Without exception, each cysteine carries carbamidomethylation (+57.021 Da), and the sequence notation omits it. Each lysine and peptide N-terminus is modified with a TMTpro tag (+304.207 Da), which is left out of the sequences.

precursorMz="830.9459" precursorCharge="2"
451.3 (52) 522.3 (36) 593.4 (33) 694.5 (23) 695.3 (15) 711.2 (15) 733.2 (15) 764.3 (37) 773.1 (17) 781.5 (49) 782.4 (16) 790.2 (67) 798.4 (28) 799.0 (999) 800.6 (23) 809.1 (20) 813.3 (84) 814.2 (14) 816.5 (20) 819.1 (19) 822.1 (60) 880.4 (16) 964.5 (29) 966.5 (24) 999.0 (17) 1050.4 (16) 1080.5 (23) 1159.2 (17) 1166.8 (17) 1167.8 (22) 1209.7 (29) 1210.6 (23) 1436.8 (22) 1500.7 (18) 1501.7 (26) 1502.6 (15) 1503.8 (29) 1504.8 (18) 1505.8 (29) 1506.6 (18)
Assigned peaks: {"y1+": 451.3, "y2+": 522.3, "y3+": 593.4, "y4+": 694.5, "y5+": 781.5, "y5+ isotope": 782.4, "parent-H2O++": 822.1, "b5+": 880.4, "y7+": 966.5, "b7-H2O+": 1050.4, "y8+": 1080.5, "y9+": 1209.7, "b9+": 1210.6}
Peptide matches:
1. M(ox)ENGQSTAAK (prob. 99%)
Modified residues: oxidation on M1; Explained intensity: 20%; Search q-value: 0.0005; Organism: Homo sapiens; Measured neutral mass: 1659.877 Da; Stretches of unproven order: G4-Q5

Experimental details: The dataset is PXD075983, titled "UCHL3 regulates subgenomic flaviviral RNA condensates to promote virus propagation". Taxonomy: Homo sapiens. Biotin-labelled proteins captured on streptavidin magnetic beads, eluted by boiling, digested, TMT labelled, peptides fractionated; LC-MS/MS on Q Exactive Orbitrap. Recorded for this sample: strain: HEK293; material: streptavidin pulldown of cell lysate; extract: biotinylated proteins (BASU proximity labelling, streptavidin enrichment); mixed conditions: ZIKV sfRNA-BoxB or control RNA motif, Zika virus or mock infection. Digest: trypsin. Fragmentation: CID; instrument: Q Exactive HF. Expect fragment mass errors of up to 0.5 m/z.